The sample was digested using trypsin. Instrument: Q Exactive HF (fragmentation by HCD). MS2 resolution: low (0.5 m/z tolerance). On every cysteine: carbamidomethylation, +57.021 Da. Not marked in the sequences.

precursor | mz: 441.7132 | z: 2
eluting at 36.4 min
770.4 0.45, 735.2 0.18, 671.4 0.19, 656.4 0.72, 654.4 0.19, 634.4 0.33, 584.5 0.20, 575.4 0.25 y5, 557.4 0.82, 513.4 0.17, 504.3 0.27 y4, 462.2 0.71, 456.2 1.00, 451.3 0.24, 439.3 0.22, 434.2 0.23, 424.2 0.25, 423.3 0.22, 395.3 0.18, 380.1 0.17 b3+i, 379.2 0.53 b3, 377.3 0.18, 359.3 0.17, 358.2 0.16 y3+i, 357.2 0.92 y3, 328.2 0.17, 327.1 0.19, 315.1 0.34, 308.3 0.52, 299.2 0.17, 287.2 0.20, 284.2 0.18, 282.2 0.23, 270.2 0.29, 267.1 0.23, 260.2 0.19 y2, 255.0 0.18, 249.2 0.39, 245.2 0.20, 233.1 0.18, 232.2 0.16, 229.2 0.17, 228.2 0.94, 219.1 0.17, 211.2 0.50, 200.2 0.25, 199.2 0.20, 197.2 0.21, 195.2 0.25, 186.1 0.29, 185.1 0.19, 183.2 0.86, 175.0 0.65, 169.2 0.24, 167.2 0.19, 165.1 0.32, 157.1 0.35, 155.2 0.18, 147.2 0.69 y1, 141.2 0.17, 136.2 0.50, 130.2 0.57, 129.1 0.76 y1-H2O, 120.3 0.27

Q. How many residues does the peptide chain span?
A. The peptide is 7 residues long.

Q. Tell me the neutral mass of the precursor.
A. From (m/z − 1.00728) × 2 we get 881.412 Da.

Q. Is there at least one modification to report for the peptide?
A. Yes; oxidation on M1.

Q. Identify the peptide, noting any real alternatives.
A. M[Oxidation]CAFPIK, high

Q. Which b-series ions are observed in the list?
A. b3.

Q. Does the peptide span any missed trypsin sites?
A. No.

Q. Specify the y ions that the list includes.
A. y1, y2, y3, y4 and y5.

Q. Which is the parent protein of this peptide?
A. Hepatocyte growth factor receptor (MET, P08581), residues 362 to 368.